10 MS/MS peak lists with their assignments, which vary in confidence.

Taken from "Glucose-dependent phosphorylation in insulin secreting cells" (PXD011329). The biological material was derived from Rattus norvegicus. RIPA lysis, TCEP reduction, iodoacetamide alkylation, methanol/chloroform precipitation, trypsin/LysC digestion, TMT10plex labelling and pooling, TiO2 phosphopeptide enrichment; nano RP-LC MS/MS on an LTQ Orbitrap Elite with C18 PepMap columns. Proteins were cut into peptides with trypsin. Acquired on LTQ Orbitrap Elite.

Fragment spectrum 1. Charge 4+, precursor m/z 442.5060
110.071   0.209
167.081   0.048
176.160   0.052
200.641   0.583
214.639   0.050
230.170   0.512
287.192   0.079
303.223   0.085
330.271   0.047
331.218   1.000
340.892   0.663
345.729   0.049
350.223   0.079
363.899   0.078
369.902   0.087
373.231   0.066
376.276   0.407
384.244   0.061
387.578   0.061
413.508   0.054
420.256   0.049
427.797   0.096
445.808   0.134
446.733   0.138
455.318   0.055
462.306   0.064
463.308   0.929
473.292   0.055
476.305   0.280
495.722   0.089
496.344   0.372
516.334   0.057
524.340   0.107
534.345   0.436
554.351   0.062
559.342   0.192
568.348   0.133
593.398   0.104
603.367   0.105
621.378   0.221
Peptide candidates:
1) [+229.1629]-TPPK[+229.1629]S[+79.9663]PSASK[+229.1629] [98%]
Error: +0.1 ppm
Annotated peaks:
- y1, 376.276
- y2, 463.308
- y3, 534.345
- y4, 621.378
- b1, 331.218
- y3-18, 516.334
- y4-18, 603.367
- b5-98^2+, 476.305
- b7-98^2+, 568.348
- a1, 303.223
- int(PK[+229.1629]), 455.318
- whole tag, 230.170

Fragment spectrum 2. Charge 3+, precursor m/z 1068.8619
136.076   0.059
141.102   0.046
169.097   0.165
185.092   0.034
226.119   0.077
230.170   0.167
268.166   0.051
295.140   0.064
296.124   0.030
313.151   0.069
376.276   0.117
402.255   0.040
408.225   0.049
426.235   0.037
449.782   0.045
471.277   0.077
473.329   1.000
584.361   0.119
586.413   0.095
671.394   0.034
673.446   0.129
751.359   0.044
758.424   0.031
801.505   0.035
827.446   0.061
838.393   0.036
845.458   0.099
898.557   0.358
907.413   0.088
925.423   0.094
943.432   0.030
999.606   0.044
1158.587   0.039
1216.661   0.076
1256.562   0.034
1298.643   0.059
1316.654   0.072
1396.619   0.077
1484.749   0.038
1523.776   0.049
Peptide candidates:
1) [+229.1629]-TAS[+79.9663]ISSSPSEGTPAVGSYGC[+57.0215]TPQSLPK[+229.1629] [95%]
Error: +5.5 ppm
Annotated peaks:
- y1, 376.276
- y2, 473.329
- y3, 586.413
- y4, 673.446
- y5, 801.505
- y6, 898.557
- y6^2+, 449.782
- y7, 999.606
- y9, 1216.661
- y12, 1523.776
- b2, 402.255
- b7, 943.432
- b10, 1256.562
- b3-98, 471.277
- b4-98, 584.361
- b5-98, 671.394
- b5-18, 751.359
- b6-98, 758.424
- b6-18, 838.393
- b7-98, 845.458
- b7-18, 925.423
- b10-98, 1158.587
- b12-98, 1316.654
- b12-18, 1396.619
- b14-98, 1484.749
- int(PA-28), 141.102
- int(PA), 169.097
- int(SP), 185.092
- int(PQ), 226.119
- int(PAV), 268.166
- int(PQS-18), 295.140
- int(PQS), 313.151
- int(PQSL), 426.235
- imm. Y, 136.076
- whole tag, 230.170

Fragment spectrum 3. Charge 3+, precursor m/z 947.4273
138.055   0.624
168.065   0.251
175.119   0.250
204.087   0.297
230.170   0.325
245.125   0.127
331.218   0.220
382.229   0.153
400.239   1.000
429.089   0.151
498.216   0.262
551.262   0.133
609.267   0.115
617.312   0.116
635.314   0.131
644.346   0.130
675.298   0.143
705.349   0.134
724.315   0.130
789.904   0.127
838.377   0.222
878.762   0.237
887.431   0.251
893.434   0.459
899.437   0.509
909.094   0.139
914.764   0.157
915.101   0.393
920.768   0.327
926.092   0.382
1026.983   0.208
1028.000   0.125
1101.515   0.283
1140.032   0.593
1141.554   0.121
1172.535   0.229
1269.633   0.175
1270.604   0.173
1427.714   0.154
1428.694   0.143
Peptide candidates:
1) [+229.1629]-TS[+79.9663]PEPQREDASPAPGTTAEEAM[+15.9949]SR [55%]
2) [+229.1629]-TSPEPQREDAS[+79.9663]PAPGTTAEEAM[+15.9949]SR [30%]
Annotated peaks (best match):
- y1, 175.119
- y5, 609.267
- b1, 331.218
- b2, 498.216
- b4, 724.315
- b9^2+, 675.298
- b13^2+, 838.377
- y2-17, 245.125
- y11-64, 1101.515
- b2-98, 400.239
- b11-98^2+, 705.349
- precursor-98^3+, 914.764
- precursor-64^3+, 926.092
- whole tag, 230.170
- precursor-98^3+ M+1, 915.101

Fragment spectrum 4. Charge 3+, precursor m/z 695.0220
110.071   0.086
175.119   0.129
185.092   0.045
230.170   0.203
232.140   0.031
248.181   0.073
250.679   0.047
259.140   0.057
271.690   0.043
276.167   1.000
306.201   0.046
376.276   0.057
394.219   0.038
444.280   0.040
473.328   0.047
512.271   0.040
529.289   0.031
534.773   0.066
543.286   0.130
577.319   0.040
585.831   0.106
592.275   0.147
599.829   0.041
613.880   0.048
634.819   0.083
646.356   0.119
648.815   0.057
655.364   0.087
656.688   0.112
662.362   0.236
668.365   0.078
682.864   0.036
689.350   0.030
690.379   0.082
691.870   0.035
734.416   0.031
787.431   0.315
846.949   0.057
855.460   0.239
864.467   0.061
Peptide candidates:
1) [+229.1629]-RRS[+79.9663]ESSGNLPSIVDTR [65%]
2) [+229.1629]-RRSESS[+79.9663]GNLPSIVDTR [15%]
3) [+229.1629]-RRSES[+79.9663]SGNLPSIVDTR [15%]
Source protein: A-kinase anchor protein 1, mitochondrial (Akap1, O88884)
Annotated peaks (best match):
- y1, 175.119
- y2, 276.167
- y6, 690.379
- y7, 787.431
- y7^2+, 394.219
- b2^2+, 271.690
- b8^2+, 592.275
- b9^2+, 648.815
- y2-17, 259.140
- b3-98^2+, 306.201
- b8-98^2+, 543.286
- b9-98^2+, 599.829
- b11-98^2+, 691.870
- b14-98^2+, 855.460
- precursor-98^3+, 662.362
- precursor-17^3+, 689.350
- int(PS), 185.092
- int(PSIVD), 512.271
- whole tag, 230.170

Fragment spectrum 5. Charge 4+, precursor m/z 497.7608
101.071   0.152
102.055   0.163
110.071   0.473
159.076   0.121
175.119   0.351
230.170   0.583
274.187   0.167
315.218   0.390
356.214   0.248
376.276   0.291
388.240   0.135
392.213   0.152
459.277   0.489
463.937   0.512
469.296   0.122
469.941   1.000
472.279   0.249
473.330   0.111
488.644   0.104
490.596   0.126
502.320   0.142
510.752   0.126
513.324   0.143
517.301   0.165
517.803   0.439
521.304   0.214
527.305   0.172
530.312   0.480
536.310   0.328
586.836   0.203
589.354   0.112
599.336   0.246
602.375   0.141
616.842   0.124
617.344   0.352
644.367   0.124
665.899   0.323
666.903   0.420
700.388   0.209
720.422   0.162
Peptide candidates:
1) [+229.1629]-GTAASTTGASASS[+79.9663]PRK[+229.1629] [65%]
2) [+229.1629]-GTAASTTGASAS[+79.9663]SPRK[+229.1629] [20%]
3) [+229.1629]-GTAASTTGAS[+79.9663]ASSPRK[+229.1629] [15%]
Annotated peaks (best match):
- y1, 376.276
- y3^2+, 315.218
- b2, 388.240
- b3, 459.277
- b4, 530.312
- b5, 617.344
- y7-98^2+, 472.279
- y9-98^2+, 536.310
- y10-98^2+, 586.836
- b5-18, 599.336
- b6-18, 700.388
- a4, 502.320
- a5, 589.354
- whole tag, 230.170

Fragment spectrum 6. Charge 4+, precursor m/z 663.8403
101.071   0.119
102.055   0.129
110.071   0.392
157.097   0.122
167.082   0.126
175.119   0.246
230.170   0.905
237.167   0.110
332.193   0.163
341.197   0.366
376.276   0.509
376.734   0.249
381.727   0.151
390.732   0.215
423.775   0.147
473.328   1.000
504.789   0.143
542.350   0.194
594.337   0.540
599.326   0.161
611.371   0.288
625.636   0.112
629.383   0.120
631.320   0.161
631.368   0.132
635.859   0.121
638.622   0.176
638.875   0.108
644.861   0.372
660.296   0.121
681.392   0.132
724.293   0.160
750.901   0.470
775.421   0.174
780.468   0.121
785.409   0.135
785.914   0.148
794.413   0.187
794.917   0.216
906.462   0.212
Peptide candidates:
1) [+229.1629]-TASK[+229.1629]PEDTPDSPSGPSS[+79.9663]PK[+229.1629] [95%]
Error: +0.8 ppm
Annotated peaks:
- y1, 376.276
- y2, 473.328
- y2^2+, 237.167
- b4^2+, 423.775
- b7^2+, 594.337
- b8^2+, 644.861
- b10^2+, 750.901
- b11^2+, 794.413
- y3-98, 542.350
- y4-98, 629.383
- b8-18^2+, 635.859
- b11-18^2+, 785.409
- b14-17^2+, 906.462
- imm. E, 102.055
- whole tag, 230.170
- b11-18^2+ M+1, 785.914
- b11^2+ M+1, 794.917

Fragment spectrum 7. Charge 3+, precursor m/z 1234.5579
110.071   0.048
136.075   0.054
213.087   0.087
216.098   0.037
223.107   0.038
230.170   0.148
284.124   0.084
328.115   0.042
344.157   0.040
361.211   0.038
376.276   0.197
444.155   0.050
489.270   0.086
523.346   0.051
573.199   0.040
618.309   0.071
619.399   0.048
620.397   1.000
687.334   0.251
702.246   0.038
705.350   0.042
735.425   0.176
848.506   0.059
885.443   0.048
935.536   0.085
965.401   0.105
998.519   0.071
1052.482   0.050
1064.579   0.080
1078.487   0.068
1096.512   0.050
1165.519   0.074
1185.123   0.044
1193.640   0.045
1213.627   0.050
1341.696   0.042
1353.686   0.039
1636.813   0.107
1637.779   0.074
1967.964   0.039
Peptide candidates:
1) [+229.1629]-MQES[+79.9663]PTLSQQSYNFDPDAC[+57.0215]EESLDPFK[+229.1629] [95%]
Error: +4.4 ppm
Source protein: Transforming, acidic coiled-coil containing protein 2 (Tacc2, A0A0G2K598)
Annotated peaks:
- y1, 376.276
- y2, 523.346
- y3, 620.397
- y4, 735.425
- y5, 848.506
- y6, 935.536
- y7, 1064.579
- y8, 1193.640
- b1, 361.211
- b2, 489.270
- b3, 618.309
- b7, 1096.512
- b4-98, 687.334
- b6-98, 885.443
- b6-18, 965.401
- b7-98, 998.519
- b7-18, 1078.487
- b8-18, 1165.519
- b9-98, 1213.627
- int(DP), 213.087
- int(SQ), 216.098
- int(PDA), 284.124
- int(DPD), 328.115
- int(SQQ), 344.157
- int(PDAC[+57.0215]), 444.155
- int(PDAC[+57.0215]E), 573.199
- imm. Y, 136.075
- whole tag, 230.170

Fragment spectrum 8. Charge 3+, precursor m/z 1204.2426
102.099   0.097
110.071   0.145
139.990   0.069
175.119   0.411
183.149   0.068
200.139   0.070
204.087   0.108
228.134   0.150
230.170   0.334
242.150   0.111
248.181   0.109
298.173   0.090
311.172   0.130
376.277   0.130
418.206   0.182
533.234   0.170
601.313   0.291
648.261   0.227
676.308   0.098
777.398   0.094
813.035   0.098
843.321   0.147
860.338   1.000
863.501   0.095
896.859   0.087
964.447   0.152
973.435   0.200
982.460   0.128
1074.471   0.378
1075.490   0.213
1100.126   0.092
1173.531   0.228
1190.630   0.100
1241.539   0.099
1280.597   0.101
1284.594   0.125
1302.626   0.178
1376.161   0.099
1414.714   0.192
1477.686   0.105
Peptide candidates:
1) [+229.1629]-TNSS[+79.9663]PSVNTTASGVEDLNIIQVTIPDDDNER [70%]
2) [+229.1629]-TNS[+79.9663]SPSVNTTASGVEDLNIIQVTIPDDDNER [10%]
Source protein: General transcription factor II-I (Gtf2i, Q5U2Y1)
Annotated peaks (best match):
- y1, 175.119
- y3, 418.206
- y4, 533.234
- y5, 648.261
- y7, 860.338
- y8, 973.435
- y9, 1074.471
- y10, 1173.531
- b7, 982.460
- y7-17, 843.321
- y11-17, 1284.594
- b4-98, 601.313
- b7-18, 964.447
- int(LN-28), 200.139
- int(LN), 228.134
- int(IQ), 242.150
- whole tag, 230.170

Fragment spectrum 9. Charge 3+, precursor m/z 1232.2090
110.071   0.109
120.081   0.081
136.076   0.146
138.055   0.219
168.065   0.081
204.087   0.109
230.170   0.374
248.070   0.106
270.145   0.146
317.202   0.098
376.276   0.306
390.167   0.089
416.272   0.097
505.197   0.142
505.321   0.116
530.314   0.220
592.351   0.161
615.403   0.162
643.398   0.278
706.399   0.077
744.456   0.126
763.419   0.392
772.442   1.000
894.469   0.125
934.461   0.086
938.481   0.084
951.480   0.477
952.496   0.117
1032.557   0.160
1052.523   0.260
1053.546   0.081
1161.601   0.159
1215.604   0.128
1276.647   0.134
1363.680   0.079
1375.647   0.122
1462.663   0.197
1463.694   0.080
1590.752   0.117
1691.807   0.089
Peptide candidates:
1) [+229.1629]-SVNIEPYEDSC[+57.0215]S[+79.9663]VDSIQSC[+57.0215]YTGMGNSEK[+229.1629] [50%]
2) [+229.1629]-SVNIEPYEDSC[+57.0215]SVDS[+79.9663]IQSC[+57.0215]YTGMGNSEK[+229.1629] [35%]
3) [+229.1629]-SVNIEPYEDS[+79.9663]C[+57.0215]SVDSIQSC[+57.0215]YTGMGNSEK[+229.1629] [5%]
Source protein: Sodium-coupled neutral amino acid transporter 4 (Slc38a4, Q9EQ25)
Annotated peaks (best match):
- y1, 376.276
- y2, 505.321
- y3, 592.351
- y4, 706.399
- y5, 763.419
- y6, 894.469
- y7, 951.480
- y8, 1052.523
- y9, 1215.604
- y11, 1462.663
- b1, 317.202
- b2, 416.272
- b3, 530.314
- b4, 643.398
- b5, 772.442
- b7, 1032.557
- b8, 1161.601
- b9, 1276.647
- b10, 1363.680
- y7-17, 934.461
- b13-98, 1691.807
- a4, 615.403
- int(SC[+57.0215]), 248.070
- int(EPY), 390.167
- int(PYED), 505.197
- imm. Y, 136.076
- whole tag, 230.170

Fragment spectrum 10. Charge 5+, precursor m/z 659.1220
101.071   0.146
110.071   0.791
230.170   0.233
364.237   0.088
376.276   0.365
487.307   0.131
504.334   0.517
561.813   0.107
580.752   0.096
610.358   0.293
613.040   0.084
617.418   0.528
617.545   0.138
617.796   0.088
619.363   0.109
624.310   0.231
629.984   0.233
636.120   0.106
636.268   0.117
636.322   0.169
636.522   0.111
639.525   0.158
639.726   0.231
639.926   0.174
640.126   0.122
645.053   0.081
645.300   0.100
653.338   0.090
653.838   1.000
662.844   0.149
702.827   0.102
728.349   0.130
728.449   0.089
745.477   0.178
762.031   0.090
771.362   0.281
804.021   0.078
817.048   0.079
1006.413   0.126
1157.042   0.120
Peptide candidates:
1) [+229.1629]-K[+229.1629]YQEDS[+79.9663]DPERSDYEEHQLQK[+229.1629] [80%]
2) [+229.1629]-K[+229.1629]YQEDSDPERS[+79.9663]DYEEHQLQK[+229.1629] [5%]
Source protein: RNA demethylase ALKBH5 (Alkbh5, D3ZKD3)
Annotated peaks (best match):
- y1, 376.276
- y2, 504.334
- y3, 617.418
- y4, 745.477
- y13^3+, 629.984
- b5^2+, 561.813
- b7^2+, 702.827
- b15^3+, 804.021
- y2-17, 487.307
- y4-17, 728.449
- b7-98^2+, 653.838
- precursor-98^5+, 639.525
- imm. Q, 101.071
- imm. H, 110.071
- whole tag, 230.170
- precursor-98^5+ M+1, 639.726
- precursor-98^5+ M+2, 639.926
- precursor-98^5+ M+3, 640.126